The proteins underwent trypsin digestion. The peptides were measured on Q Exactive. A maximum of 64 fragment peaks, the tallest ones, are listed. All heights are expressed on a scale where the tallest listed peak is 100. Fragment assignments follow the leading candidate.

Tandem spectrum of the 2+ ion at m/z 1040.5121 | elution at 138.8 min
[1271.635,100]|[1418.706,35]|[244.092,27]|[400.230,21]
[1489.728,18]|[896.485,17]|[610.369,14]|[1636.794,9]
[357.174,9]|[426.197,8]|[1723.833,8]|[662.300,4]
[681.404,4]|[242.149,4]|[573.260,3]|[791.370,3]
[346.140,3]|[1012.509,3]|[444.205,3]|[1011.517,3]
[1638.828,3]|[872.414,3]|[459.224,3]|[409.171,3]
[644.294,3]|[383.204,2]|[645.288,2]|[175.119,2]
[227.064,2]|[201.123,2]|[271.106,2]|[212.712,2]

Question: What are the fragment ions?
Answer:
mz,ion
175.119,y1+
201.123,internal-LS
227.064,b2-NH3+
242.149,internal-QL
244.092,b2+
357.174,b3+
383.204,y3-NH3+
400.230,y3+
426.197,b4-H2O+
444.205,b4+
573.260,b5-H2O+
610.369,y5+
644.294,b6-H2O+
645.288,b6-NH3+
662.300,b6+
681.404,y6+
791.370,b7-H2O+
896.485,y8+
1011.517,y9+
1271.635,y11+
1418.706,y12+
1489.728,y13+
1636.794,y14+
1723.833,y15+

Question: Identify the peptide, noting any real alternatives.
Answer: DQLSFAFPYDSQAPIPQR
Confidence: 99%